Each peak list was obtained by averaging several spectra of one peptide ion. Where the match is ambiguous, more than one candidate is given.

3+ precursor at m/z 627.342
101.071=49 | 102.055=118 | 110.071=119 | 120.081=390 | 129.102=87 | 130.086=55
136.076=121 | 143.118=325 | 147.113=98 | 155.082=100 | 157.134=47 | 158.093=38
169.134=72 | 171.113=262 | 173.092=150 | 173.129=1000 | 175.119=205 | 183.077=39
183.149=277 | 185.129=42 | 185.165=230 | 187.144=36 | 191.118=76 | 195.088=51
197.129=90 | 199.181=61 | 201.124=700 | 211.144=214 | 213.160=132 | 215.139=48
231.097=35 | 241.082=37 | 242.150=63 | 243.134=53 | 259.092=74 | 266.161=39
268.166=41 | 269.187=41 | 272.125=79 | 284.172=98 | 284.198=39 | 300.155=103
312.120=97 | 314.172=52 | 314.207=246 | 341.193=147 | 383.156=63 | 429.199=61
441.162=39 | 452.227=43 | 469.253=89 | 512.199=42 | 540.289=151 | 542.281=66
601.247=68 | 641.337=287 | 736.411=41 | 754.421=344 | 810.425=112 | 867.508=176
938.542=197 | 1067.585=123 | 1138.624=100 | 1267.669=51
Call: SLLVAEEAEAILTAQGHK (very strong)
Formula: C82H138N22O28
Cleavages seen: 14 of 17
Taxon: Escherichia coli
Annotation:
101.07 → imm Q
102.06 → imm E
110.07 → imm H
129.10 → y1-H2O
130.09 → y1-NH3
143.12 → internal-VA-CO
147.11 → y1
155.08 → internal-TA-H2O
157.13 → internal-AI-CO
171.11 → internal-VA
173.09 → internal-TA
173.13 → a2
185.13 → internal-AI
185.17 → internal-LV-CO
187.14 → internal-LT-CO
195.09 → internal-GH
197.13 → internal-LT-H2O
201.12 → b2
213.16 → internal-LV
215.14 → internal-LT
231.10 → internal-EE-CO
241.08 → internal-EE-H2O
259.09 → internal-EE
266.16 → y2-H2O
272.13 → internal-AEA
284.17 → y2
284.20 → internal-LVA
300.16 → internal-VAE
314.17 → internal-EAI
314.21 → b3
341.19 → y3
429.20 → internal-VAEE
452.23 → y4-NH3
469.25 → y4
540.29 → y5
641.34 → y6
736.41 → y7-H2O
754.42 → y7
867.51 → y8
938.54 → y9
1067.59 → y10
1138.62 → y11
1267.67 → y12

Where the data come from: Organism of origin: Escherichia coli. Tandem mass spectra were obtained by HCD.